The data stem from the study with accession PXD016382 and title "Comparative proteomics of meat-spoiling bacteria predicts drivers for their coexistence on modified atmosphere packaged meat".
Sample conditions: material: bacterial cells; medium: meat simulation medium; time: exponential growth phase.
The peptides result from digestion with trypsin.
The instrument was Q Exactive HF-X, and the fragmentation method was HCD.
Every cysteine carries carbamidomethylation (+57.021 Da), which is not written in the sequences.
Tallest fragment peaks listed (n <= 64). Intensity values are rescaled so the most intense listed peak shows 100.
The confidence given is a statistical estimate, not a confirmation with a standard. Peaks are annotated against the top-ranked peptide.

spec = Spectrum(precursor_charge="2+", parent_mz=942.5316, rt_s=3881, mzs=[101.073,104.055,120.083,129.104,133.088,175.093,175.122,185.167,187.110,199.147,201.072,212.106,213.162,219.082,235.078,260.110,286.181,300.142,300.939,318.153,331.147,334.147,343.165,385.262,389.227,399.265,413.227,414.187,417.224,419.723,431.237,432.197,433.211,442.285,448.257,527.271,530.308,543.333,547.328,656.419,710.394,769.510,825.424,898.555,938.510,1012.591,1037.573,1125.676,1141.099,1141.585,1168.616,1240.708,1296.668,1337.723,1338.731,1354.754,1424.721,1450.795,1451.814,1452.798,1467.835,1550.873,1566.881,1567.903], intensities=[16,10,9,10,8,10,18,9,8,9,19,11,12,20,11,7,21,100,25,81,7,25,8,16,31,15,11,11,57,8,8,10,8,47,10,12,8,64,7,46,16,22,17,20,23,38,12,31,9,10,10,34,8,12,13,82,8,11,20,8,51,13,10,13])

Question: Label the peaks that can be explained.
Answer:
| m/z | ion |
|---|---|
| 104.055 | Imm-M |
| 175.122 | y1 |
| 185.167 | internal VI-CO |
| 187.110 | internal SV |
| 199.147 | internal VV |
| 201.072 | b2-H2O |
| 213.162 | internal VI |
| 219.082 | b2 |
| 286.181 | internal SVV |
| 300.142 | b3-H2O |
| 318.153 | b3 |
| 343.165 | internal IND |
| 385.262 | y3 |
| 389.227 | a4 |
| 399.265 | internal SVVI |
| 417.224 | b4 |
| 442.285 | y4 |
| 530.308 | b5 |
| 543.333 | y5 |
| 656.419 | y6 |
| 769.510 | y7 |
| 898.555 | y8 |
| 1012.591 | y9 |
| 1125.676 | y10 |
| 1240.708 | y11 |
| 1337.723 | y12-NH3 |
| 1338.731 | y12-NH3 M+1 |
| 1354.754 | y12 |
| 1450.795 | y13-NH3 |
| 1467.835 | y13 |

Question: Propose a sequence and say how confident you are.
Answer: {"MSVVINDLNEIITGPLR": "99%"}

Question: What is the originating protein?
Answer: UPF0342 protein BTBSAS_90085 (yheA, A0A1D2L2L8, Brochothrix thermosphacta), residues 93 to 109.

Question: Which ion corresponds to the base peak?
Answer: Peak at m/z 300.142, assigned b3-H2O: the first 3 residues (MSV), charge 1+ after loss of water.

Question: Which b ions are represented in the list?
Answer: b2, b3, b4 and b5.

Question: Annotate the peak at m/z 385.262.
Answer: The ion y3 accounts for m/z 385.262: the last 3 residues (PLR), charge 1+.